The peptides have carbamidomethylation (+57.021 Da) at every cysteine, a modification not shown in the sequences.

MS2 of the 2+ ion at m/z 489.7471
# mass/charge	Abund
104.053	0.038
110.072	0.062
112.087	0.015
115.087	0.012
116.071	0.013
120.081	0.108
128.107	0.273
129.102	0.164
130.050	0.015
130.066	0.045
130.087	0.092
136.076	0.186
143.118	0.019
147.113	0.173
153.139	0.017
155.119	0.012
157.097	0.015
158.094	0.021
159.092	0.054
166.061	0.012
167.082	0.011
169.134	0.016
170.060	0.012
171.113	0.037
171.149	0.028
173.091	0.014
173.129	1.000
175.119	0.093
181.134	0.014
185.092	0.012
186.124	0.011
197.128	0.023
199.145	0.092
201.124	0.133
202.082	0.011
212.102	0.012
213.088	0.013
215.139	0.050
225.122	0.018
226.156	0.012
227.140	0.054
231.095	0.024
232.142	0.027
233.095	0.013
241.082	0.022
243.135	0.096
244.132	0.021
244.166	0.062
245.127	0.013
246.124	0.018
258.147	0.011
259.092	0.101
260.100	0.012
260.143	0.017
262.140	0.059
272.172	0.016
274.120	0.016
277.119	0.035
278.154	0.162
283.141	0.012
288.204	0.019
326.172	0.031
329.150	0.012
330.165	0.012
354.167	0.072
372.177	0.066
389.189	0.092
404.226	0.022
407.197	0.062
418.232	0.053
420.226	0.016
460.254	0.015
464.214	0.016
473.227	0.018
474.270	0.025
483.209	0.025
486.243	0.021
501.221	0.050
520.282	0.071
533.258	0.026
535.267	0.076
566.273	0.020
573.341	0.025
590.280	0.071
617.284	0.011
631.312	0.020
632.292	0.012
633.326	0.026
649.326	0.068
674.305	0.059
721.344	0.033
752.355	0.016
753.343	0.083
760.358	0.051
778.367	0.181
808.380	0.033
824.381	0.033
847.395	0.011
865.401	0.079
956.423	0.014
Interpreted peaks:
104.053	imm(M)
129.102	y1-H2O
130.087	y1-NH3
147.113	y1
173.129	a2
201.124	b2
215.139	int LE-CO
225.122	int LE-H2O
241.082	int EE-H2O
243.135	int LE
259.092	int EE
260.143	y2-H2O
278.154	y2
330.165	b3
354.167	int LEE-H2O
372.177	int LEE
389.189	y3-H2O
407.197	y3
501.221	int EEIE
520.282	y4
631.312	y5-H2O
632.292	y5-NH3
649.326	y5
760.358	y6-H2O
778.367	y6
Putative IDs:
* SLEEIEMK	firm
Error: +5.8 ppm | Matched intensity: 52% | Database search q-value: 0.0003 | Order taken from the database: S1-L2

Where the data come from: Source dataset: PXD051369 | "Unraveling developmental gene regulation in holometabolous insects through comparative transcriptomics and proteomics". Derived from Bombyx mori. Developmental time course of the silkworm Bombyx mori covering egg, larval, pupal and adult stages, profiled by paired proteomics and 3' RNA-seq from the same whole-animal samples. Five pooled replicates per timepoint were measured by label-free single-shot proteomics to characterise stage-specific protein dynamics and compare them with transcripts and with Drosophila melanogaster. Sample conditions: material: whole animal; time: pupa, day 3 post-pupation; stage: pupa. Peptides were produced with trypsin as the protease. Measured on Orbitrap Exploris 480 (HCD).